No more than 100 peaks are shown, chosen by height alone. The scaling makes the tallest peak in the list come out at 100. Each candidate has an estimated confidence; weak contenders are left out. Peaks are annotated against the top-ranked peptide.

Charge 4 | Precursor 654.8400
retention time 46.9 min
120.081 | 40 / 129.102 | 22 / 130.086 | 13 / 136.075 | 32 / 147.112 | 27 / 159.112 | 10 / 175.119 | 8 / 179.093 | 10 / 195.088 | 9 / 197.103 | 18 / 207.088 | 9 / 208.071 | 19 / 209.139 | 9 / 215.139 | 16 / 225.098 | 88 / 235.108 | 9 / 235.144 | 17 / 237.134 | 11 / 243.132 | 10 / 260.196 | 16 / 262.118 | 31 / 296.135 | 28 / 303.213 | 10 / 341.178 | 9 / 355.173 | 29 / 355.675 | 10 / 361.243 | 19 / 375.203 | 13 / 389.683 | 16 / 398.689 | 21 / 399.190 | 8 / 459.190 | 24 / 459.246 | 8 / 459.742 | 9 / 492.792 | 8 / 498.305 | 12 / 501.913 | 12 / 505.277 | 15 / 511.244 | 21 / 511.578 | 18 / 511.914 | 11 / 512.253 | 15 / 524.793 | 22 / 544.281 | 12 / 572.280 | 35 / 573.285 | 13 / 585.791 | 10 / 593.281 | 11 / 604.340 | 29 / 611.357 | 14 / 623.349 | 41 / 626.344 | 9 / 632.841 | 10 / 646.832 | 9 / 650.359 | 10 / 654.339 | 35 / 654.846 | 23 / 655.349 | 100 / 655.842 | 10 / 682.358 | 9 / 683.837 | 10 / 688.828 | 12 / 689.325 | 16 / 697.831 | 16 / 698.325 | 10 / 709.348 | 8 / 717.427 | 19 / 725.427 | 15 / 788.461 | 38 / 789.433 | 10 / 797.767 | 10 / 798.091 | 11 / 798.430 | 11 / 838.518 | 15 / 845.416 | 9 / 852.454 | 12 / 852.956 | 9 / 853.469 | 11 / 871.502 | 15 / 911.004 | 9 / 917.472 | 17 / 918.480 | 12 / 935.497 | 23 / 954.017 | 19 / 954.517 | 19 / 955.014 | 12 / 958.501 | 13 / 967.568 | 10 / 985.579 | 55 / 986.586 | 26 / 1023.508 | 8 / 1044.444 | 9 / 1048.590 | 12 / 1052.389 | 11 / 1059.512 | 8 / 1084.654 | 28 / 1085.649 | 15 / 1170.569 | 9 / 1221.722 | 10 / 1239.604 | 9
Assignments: 147.112 is y1 +K, 260.196 is y2 +L, 361.243 is y3 +T, 498.305 is y4 +H, 725.427 is y6 +NL, 838.518 is y7 +L, 985.579 is y8 +F, 1084.654 is y9 +V, 1221.722 is y10 +H, 611.357 is y10++, 954.017 is y16++, 797.767 is y20+++, 632.841 is y21++++ +H, 225.098 is b2 +SH, 296.135 is b3 +A, 572.280 is b5 +YI, 709.348 is b6 +H, 355.173 is b6++, 398.689 is b7++ +S, 1023.508 is b9 +VQ, 1170.569 is b10 +F, 585.791 is b10++, 697.831 is b12++ +SH, 511.244 is b13+++ +H, 593.281 is b15+++ +VF, 129.102 is y1-H2O, 130.086 is y1-NH3, 967.568 is y8-H2O, 852.454 is y14-NH3++, 207.088 is b2-H2O, 389.683 is b7-H2O++, 688.828 is b12-H2O++, 689.325 is b12-NH3++, 197.103 is a2, 209.139 is int. HV-CO, 215.139 is int. TL, 235.108 is int. AY, 237.134 is int. HV, 375.203 is int. VQF, 120.081 is immonium F, 136.075 is immonium Y, 355.675 is b6++ iso1, 399.190 is b7++ iso1, 511.578 is b13+++ iso1, 511.914 is b13+++ iso2, 512.253 is b13+++ iso3, 573.285 is b5 iso1, 852.956 is y14-NH3++ iso1, 954.517 is y16++ iso1, 955.014 is y16++ iso2, 986.586 is y8 iso1, 1085.649 is y9 iso1
Match: SHAYIHSVQFSHHVFLNLHTLK selected as M+1 [90%]
Elemental formula: C122H179N35O30 | Matched intensity: 55% | Species: Homo sapiens | Measured neutral mass: 2615.331 Da (M+1 peak) | Order not fixed by the main ion series: Y4-I5, V8-Q9, S11-H12, N17-L18

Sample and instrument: The sample material stems from Homo sapiens. The sample: run type: fraction series; strain: HEK293; material: cells; dose: 1 mg peptide; fraction: 06. Peptides were produced with trypsin as the protease. Acquired with HCD fragmentation.